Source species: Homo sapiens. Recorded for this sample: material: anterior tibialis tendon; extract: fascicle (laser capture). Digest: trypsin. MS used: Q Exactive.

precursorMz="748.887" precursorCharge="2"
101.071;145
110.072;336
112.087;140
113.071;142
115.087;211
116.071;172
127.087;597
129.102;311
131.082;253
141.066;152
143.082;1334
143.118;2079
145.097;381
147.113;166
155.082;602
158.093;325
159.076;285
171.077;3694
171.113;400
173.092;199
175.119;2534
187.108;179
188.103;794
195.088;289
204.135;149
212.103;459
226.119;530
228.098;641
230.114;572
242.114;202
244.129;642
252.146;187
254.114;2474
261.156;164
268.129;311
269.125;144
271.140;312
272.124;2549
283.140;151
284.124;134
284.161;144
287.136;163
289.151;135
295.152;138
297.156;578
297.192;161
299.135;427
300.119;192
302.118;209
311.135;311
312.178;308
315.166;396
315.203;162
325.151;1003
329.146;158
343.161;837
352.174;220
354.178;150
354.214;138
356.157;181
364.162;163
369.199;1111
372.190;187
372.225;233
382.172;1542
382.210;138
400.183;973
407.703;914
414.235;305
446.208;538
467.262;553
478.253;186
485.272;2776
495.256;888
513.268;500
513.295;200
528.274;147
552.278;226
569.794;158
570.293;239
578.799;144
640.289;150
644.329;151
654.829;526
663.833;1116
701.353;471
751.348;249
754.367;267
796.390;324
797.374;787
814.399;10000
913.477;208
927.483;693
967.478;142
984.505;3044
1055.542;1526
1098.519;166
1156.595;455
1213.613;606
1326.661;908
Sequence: GLP[Oxidation]GTAGLP[Oxidation]GM[Oxidation]KGHR, very likely, 90%
Chemical formula: C62H105N21O20S
Share of listed intensity explained: 77%
Cleavages seen: 12 of 14
Source protein: Collagen alpha-1(I) chain (COL1A1, P02452)
Protein positions: 254-268
Protein's organism: Homo sapiens
Neutral mass: 1495.759 Da
Residues whose order the peaks leave open: G1-L2, M11-K12
Marked peaks: 175.119 y1, 312.178 y2, 369.199 y3, 644.329 y5, 701.353 y6, 814.399 y7, 407.703 y7^2, 927.483 y8, 984.505 y9, 1055.542 y10, 528.274 y10^2, 1156.595 y11, 578.799 y11^2, 1213.613 y12, 1326.661 y13, 663.833 y13^2, 171.113 b2, 284.161 b3, 513.268 b6, 570.293 b7, 158.093 y1-NH3, 295.152 y2-NH3, 352.174 y3-NH3, 797.374 y7-NH3, 967.478 y9-NH3, 569.794 y11-H2O^2, 654.829 y13-H2O^2, 495.256 b6-H2O, 552.278 b7-H2O, 143.118 a2, 485.272 a6, 131.082 int. GT-CO, 141.066 int. GT-H2O, 143.082 int. P[Oxidation]G-CO, 145.097 int. TA-CO, 155.082 int. TA-H2O, 159.076 int. GT, 171.077 int. P[Oxidation]G, 173.092 int. TA, 195.088 int. GH, 212.103 int. GTA-H2O, 230.114 int. GTA, 254.114 int. P[Oxidation]GT-H2O, 272.124 int. P[Oxidation]GT, 287.136 int. GTAG, 343.161 int. P[Oxidation]GTA, 400.183 int. P[Oxidation]GTAG, 446.208 int. P[Oxidation]GM[Oxidation]K, 640.289 int. P[Oxidation]GM[Oxidation]KGH, 110.072 imm. H, 112.087 imm. R-NH3